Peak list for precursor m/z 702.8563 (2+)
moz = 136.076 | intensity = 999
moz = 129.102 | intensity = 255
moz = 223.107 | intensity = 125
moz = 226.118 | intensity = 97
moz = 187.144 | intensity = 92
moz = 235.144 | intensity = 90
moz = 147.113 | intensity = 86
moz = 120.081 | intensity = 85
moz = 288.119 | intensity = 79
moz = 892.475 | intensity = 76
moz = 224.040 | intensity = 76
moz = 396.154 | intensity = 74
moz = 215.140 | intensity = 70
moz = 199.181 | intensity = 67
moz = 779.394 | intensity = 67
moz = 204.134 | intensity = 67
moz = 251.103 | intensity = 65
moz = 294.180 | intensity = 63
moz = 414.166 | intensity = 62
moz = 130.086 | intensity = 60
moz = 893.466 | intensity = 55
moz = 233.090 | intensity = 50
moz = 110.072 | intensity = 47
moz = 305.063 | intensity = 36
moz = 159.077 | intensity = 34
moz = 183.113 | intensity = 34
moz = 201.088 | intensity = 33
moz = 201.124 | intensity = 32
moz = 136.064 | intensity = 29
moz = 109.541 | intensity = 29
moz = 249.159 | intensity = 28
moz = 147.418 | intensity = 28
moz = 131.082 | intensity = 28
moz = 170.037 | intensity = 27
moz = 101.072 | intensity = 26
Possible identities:
1. YSYVLLENEFK	0.99
PTMs: none | Elemental formula: C67H97N13O20 | Monoisotopic mass: 1403.6973 Da | Precursor mass error: +0.5 ppm | Intensity explained: 65% | Backbone bonds with an ion: 6 of 10 | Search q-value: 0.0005 | Source protein: Uncharacterized protein YydC (yydC, Q45599) | Residues the ladder does not order: Y1-S2, L6-E9
Peak assignments: 147.113 y1 | 294.180 y2 | 779.394 y6 | 892.475 y7 | 251.103 b2 | 414.166 b3 | 129.102 y1-H2O | 130.086 y1-NH3 | 233.090 b2-H2O | 396.154 b3-H2O | 223.107 a2 | 120.081 Imm-F | 136.076 Imm-Y

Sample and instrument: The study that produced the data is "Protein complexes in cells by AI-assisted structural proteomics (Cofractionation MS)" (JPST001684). organism=Bacillus subtilis subsp. subtilis str. 168. The sample: strain: 168. Cleavage enzyme: trypsin. The experiment used Q Exactive as its mass spectrometer.